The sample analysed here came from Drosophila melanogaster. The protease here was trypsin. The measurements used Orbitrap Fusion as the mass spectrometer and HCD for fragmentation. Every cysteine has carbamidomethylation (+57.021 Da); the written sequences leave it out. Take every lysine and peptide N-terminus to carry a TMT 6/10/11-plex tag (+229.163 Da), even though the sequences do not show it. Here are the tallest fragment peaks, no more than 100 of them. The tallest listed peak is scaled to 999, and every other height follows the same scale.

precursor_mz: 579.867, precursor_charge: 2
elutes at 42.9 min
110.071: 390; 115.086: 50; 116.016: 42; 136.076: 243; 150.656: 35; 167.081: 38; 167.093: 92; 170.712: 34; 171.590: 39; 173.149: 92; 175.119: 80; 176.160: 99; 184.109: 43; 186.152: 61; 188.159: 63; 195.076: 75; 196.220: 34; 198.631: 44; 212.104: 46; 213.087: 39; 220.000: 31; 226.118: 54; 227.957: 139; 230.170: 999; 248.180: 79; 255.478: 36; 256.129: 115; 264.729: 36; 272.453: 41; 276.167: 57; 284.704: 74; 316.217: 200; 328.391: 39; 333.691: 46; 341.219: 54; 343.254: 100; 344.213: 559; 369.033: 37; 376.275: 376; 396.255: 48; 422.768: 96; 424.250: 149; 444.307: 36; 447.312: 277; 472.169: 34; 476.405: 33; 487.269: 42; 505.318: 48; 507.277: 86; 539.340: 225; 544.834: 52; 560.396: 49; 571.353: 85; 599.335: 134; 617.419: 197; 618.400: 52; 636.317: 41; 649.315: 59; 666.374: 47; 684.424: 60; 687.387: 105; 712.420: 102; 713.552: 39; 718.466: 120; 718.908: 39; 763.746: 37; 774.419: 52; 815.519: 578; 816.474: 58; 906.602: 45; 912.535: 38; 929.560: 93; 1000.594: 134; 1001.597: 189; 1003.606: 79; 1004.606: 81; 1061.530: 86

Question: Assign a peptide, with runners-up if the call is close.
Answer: {"NPTGIAK": 0.99}

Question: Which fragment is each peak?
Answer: 376.28 -> y1 +K, 447.31 -> y2 +A, 560.40 -> y3 +I, 617.42 -> y4 +G, 718.47 -> y5 +T, 815.52 -> y6 +P, 344.21 -> b1 +N, 599.34 -> b4 +PTG, 712.42 -> b5 +I, 316.22 -> a1, 684.42 -> a5, 571.35 -> precursor-NH3 2+, 256.13 -> int PTG, 230.17 -> whole tag